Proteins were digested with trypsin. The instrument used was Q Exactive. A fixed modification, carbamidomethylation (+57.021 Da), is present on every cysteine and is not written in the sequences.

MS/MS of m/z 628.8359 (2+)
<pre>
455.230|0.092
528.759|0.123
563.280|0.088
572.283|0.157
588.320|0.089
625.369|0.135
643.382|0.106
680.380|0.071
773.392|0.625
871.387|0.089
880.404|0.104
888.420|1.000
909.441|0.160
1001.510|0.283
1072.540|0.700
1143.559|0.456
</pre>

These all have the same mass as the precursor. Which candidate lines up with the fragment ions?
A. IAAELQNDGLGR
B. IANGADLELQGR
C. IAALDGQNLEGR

C, i.e. IAALDGQNLEGR.

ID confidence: 99%
Ions assigned: y11-H2O^2 = 563.280 | y11^2 = 572.283 | y5 = 588.320 | y7 = 773.392 | y8-NH3 = 871.387 | y8 = 888.420 | y9 = 1001.510 | y10 = 1072.540 | y11 = 1143.559